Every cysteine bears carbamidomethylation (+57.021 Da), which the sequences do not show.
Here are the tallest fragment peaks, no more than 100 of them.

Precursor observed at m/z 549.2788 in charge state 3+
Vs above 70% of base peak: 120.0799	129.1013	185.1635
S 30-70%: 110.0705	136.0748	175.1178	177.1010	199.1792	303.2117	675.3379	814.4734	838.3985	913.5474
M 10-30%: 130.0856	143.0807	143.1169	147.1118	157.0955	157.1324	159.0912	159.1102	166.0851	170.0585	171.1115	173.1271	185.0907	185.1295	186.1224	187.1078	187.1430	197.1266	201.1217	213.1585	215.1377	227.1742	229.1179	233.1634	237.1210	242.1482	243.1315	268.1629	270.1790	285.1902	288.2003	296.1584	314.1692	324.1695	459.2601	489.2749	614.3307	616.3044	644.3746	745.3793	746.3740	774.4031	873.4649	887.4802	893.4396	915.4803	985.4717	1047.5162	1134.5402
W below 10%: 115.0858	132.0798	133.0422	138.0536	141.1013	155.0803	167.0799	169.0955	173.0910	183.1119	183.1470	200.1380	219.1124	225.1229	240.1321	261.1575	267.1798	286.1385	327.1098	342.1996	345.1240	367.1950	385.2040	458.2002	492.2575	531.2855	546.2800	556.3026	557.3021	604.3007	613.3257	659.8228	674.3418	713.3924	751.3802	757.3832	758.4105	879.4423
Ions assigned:
175.12  y1+ +R
303.21  y2+ +K
489.27  y4+ +AD
604.30  y5+ +D
675.34  y6+ +A
774.40  y7+ +V
887.48  y8+ +L
1047.52  y9+ +C
1134.54  y10+ +S
616.30  y11++ +P
659.82  y12++ +S
213.16  b2+ +LV
757.38  y7-NH3+
185.16  a2+
286.14  int. VAD
458.20  int. PSCL
133.04  C(cam) immonium
Possible sequences:
1. LVDSPSCLVADADKR: near certain, 99%
Modifications: only the fixed ones; Molecular formula: C68H116N20O25S; Calculated mass: 1644.8141 Da; Mass error: +0.3 ppm; Intensity explained: 21%; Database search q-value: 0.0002; Observed mass: 1644.815 Da; Residues whose order the peaks leave open: L1-V2, A12-D13

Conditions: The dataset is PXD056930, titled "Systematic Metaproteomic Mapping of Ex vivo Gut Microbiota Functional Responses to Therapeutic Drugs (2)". Cleaved with trypsin. Spectra from Orbitrap Exploris 480, fragmentation method HCD.